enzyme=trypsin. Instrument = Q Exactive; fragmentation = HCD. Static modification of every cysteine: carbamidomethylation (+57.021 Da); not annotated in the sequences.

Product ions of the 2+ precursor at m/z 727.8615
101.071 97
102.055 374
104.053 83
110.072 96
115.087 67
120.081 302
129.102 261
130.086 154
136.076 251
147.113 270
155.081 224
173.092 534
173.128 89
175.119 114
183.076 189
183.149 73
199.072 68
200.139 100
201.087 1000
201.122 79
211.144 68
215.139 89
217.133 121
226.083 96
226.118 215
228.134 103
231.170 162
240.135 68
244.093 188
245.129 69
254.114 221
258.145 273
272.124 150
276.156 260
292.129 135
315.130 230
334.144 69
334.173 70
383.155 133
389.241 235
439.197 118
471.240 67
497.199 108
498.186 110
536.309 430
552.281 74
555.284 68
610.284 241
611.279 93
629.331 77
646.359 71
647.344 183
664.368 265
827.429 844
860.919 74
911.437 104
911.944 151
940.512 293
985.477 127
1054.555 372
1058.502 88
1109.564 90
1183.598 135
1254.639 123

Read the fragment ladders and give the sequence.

Precursor (2+) at m/z 727.8615: neutral mass 1453.708 Da.

y-ion ladder, read starting at the C-terminus, from H2O plus a proton (19.018):
y1 147.113: +128.095 = K
y2 276.156: +129.043 = E
y3 389.241: +113.085 = L/I
y4 536.309: +147.068 = F
y5 664.368: +128.059 = Q
y6 827.429: +163.061 = Y
y7 940.512: +113.083 = L/I
y8 1054.555: +114.043 = N
y9 1183.598: +129.043 = E
y10 1254.639: +71.041 = A
Taking the last y ion from MH+ leaves 200.08 = tentatively A + E, order unknown

Start at 1.007 (a proton) and follow the b series from the N-terminus:
b2 201.087: +200.080 = tentatively A + E, order unknown
b3 272.124: +71.037 = A

These steps get as far as [gap 200.080]AENLYQFLEK, leaving the gaps open. L stands for leucine or isoleucine, which have the same mass.

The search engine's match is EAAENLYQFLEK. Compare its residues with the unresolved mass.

EA accounts for the 200.080 gap (calc. 200.080).
Its calculated mass is 1453.709 Da, and the precursor gives 1453.708.

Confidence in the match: confident, 99%
Fragment matches:
- b2, 201.087
- y6, 827.429
- a2, 173.092
- y4, 536.309
- a1, 102.055
- y8, 1054.555
- Imm-F, 120.081
- y7, 940.512
- y2-18, 258.145
- y1, 147.113
- y5, 664.368
- y1-18, 129.102
- y2, 276.156
- Imm-Y, 136.076
- b6-18, 610.284
- y3, 389.241
- internal AEN, 315.130
- b3-18, 254.114
- b2-18, 183.076
- internal EN, 244.093
- y5-17, 647.344
- y1-17, 130.086
- b3, 272.124
- y9, 1183.598
- internal YQ, 292.129
- b4-18, 383.155
- y10, 1254.639
- internal YQF, 439.197
- b5-17, 498.186
- b5-18, 497.199
- internal NL, 228.134
- internal NL-28, 200.139
- Imm-Q, 101.071
- internal EN-18, 226.083
- internal LYQF, 552.281
- y5-18, 646.359